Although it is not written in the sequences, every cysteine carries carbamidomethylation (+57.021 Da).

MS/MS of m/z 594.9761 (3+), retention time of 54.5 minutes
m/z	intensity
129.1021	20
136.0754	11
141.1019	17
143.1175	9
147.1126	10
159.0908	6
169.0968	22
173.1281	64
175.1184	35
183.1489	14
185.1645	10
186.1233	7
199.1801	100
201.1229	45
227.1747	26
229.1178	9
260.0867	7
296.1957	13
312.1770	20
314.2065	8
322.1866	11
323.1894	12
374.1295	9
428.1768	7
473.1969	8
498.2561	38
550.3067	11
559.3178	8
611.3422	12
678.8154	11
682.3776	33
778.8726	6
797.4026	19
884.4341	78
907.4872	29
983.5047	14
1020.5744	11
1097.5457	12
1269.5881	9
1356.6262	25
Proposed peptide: LISISGDNVSDAIWHR, 99%
Elemental formula: C78H123N23O25 | Mass error: +0.2 ppm | Cleavages seen: 13 of 15 | Source protein: AP-2 complex subunit alpha (AP1alpha, B7FY75) | Protein positions: 505-520 | Taxon: Phaeodactylum tricornutum | Observed mass: 1781.906 Da | Stretches of unproven order: G6-D7
Matched peaks: {"175.1184": "y1 +R", "312.1770": "y2 +H", "498.2561": "y3 +W", "611.3422": "y4 +I", "682.3776": "y5 +A", "797.4026": "y6 +D", "884.4341": "y7 +S", "983.5047": "y8 +V", "1097.5457": "y9 +N", "1269.5881": "y11 +GD", "1356.6262": "y12 +S", "678.8154": "y12^2", "778.8726": "y14^2 +SI", "227.1747": "b2 +LI", "314.2065": "b3 +S", "296.1957": "b3-H2O", "199.1801": "a2", "173.1281": "int. IS-CO", "201.1229": "int. IS", "260.0867": "int. SGD", "374.1295": "int. SGDN", "159.0908": "imm. W"}

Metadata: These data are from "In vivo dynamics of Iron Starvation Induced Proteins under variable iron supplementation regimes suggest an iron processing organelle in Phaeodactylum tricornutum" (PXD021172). Organism(s): Phaeodactylum tricornutum. The proteins were cleaved with trypsin. Instrument | Q Exactive Plus.